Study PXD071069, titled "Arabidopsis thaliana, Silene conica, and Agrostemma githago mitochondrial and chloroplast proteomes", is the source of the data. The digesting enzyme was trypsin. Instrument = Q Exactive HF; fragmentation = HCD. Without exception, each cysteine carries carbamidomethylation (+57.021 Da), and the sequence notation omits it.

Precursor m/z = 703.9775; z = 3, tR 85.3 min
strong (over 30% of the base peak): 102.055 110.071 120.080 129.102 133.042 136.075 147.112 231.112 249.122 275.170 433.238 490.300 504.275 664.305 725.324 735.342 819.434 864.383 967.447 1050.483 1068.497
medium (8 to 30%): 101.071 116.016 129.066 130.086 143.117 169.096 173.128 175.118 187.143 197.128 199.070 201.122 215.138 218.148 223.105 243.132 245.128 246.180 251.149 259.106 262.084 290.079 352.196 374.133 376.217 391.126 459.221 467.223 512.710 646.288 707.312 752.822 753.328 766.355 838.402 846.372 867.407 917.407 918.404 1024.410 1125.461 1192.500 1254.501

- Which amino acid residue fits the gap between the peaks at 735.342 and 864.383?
  A residue mass of 129.043, that of glutamate (E), matches the observed gap of 129.041.

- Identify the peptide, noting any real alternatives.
  EFDLTHLETCEACAGTGAK, very strong

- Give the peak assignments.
  101.071 [internal AG-CO]; 102.055 [a1]; 110.071 [immonium H]; 120.080 [immonium F]; 129.066 [internal AG]; 129.102 [y1-H2O]; 130.086 [y1-NH3]; 133.042 [immonium C(cam)]; 147.112 [y1]; 187.143 [internal LT-CO]; 197.128 [internal LT-H2O]; 201.122 [y2-NH3]; 215.138 [internal LT]; 218.148 [y2]; 243.132 [internal LE]; 249.122 [a2]; 251.149 [internal HL]; 259.106 [b2-H2O]; 262.084 [internal TC]; 275.170 [y3]; 290.079 [internal CE]; 352.196 [internal LTH]; 374.133 [b3-H2O]; 376.217 [y4]; 391.126 [internal ETC]; 433.238 [y5]; 467.223 [internal DLTH]; 504.275 [y6]; 512.710 [y10²⁺]; 646.288 [y7-H2O]; 664.305 [y7]; 725.324 [b6-H2O]; 735.342 [y8]; 752.822 [y14²⁺]; 753.328 [y14²⁺ isotope]; 838.402 [b7-H2O]; 846.372 [y9-H2O]; 864.383 [y9]; 917.407 [y17²⁺]; 967.447 [b8-H2O]; 1024.410 [y10]; 1068.497 [b9-H2O]; 1125.461 [y11]; 1254.501 [y12]

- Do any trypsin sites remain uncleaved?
  There are none.

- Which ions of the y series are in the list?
  y1, y2, y3, y4, y5, y6, y7, y8, y9, y10, y11, y12, y14 and y17.

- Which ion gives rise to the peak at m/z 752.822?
  The ion at m/z 752.822 is y14²⁺, corresponding to the last 14 residues (HLETCEACAGTGAK), charge 2+.

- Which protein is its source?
  (thale cress) hypothetical protein (AT9943_LOCUS5972, A0A7G2E8T0, Arabidopsis thaliana), residues 218 to 236 (not unique: other genes encoding it, 5).